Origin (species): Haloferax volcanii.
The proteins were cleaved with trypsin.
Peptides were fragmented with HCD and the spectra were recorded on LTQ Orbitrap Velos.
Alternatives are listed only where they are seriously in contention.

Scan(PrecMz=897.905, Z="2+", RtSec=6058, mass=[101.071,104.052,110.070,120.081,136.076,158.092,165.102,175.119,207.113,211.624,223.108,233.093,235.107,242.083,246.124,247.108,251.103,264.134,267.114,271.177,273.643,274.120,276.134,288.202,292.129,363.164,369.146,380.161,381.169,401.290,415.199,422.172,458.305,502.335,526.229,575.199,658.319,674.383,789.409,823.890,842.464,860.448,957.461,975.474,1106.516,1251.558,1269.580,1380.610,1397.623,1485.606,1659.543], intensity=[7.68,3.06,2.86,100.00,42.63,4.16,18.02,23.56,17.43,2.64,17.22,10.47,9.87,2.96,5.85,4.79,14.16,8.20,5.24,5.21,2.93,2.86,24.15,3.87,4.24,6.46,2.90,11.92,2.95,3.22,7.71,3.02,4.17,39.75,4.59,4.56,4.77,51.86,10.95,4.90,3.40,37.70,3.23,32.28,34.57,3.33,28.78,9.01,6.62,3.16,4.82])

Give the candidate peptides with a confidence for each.
1. YSFQYMDADGDTLLR, probability 99%

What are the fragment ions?
101.071: imm. Q, 104.052: imm. M, 120.081: imm. F, 136.076: imm. Y, 158.092: y1-NH3, 175.119: y1, 207.113: int SF-CO, 223.108: a2, 233.093: b2-H2O, 235.107: int SF, 251.103: b2, 264.134: int QY-CO, 271.177: y2-NH3, 276.134: int FQ, 288.202: y2, 292.129: int QY, 363.164: int SFQ, 380.161: b3-H2O, 401.290: y3, 502.335: y4, 526.229: b4, 674.383: y6, 789.409: y7, 860.448: y8, 957.461: y9-H2O, 975.474: y9, 1106.516: y10, 1251.558: y11-H2O, 1269.580: y11, 1380.610: y12-NH3

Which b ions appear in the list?
b2 and b4.

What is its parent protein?
Uncharacterized protein (JK351_19910, A0A8T5CTK7), residues 38 to 52; the same sequence is also encoded elsewhere (other genes: 2).